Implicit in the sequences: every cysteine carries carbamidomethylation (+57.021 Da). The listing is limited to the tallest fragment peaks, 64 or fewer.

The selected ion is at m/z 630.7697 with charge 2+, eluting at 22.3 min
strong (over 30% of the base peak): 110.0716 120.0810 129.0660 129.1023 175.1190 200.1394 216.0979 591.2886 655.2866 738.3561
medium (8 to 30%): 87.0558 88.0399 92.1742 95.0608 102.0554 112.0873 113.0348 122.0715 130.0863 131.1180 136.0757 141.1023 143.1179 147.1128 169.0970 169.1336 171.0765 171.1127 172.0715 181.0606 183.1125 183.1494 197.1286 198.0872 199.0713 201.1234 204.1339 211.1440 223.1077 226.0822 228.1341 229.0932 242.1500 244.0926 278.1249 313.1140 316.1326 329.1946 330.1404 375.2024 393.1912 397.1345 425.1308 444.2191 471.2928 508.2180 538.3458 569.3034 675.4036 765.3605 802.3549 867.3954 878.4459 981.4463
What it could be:
1) TNNEFFDAM[Oxidation]R | 0.99
Molecular formula: C53H77N15O19S
Error: +0.6 ppm
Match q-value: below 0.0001
Source protein: Transcription termination factor Rho (rho, B6EPA6)
Residues whose order the peaks leave open: T1-N2, A8-M9
Annotated peaks: b2 (216.0979) | F immonium (120.0810) | y1 (175.1190) | y6-CH4SO (738.3561) | y5-CH4SO (591.2886) | y5 (655.2866) | N immonium (87.0558) | y4 (508.2180) | y3-CH4SO (329.1946) | y6 (802.3549) | b2-NH3 (199.0713) | y4-CH4SO (444.2191) | y3 (393.1912) | b3-NH3 (313.1140) | E immonium (102.0554) | b3 (330.1404) | y8-CH4SO (981.4463) | b2-H2O (198.0872) | y7-CH4SO (867.3954) | D immonium (88.0399) | R-NH3 immonium (112.0873)

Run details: The sample was taken from Aliivibrio salmonicida LFI1238. Recorded for this sample: strain: LFI1238; medium: minimal medium with 1% beta-chitin as sole carbon source; time: mid-exponential phase. The proteins were cleaved with trypsin. Setup: Q Exactive, HCD.